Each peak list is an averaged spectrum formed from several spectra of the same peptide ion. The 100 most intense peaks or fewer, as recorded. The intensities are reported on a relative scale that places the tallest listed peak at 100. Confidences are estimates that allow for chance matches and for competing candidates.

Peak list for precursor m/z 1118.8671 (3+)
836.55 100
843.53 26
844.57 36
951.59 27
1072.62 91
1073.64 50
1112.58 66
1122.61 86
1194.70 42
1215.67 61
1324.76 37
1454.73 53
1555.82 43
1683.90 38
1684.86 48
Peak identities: 836.55 [y(8)] | 951.59 [y(9) +D] | 1122.61 [y(11) +NG] | 1454.73 [y(14) +C[+57.0215]TA] | 1555.82 [y(15) +T] | 1683.90 [y(17) +GA] | 844.57 [b(8)] | 1072.62 [b(10) +LD] | 1073.64 [b(10) 13C] | 1684.86 [y(17) 13C]
ID: GRLAETDTLDAALGSSLGATC[+57.0215]TANGDAGVATFDR [uncertain, 60%]; else something else [uncertain, 40%]

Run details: Biological source: Zea mays. MS2 fragmentation method: HCD. Expect fragment mass errors of up to 0.5 m/z.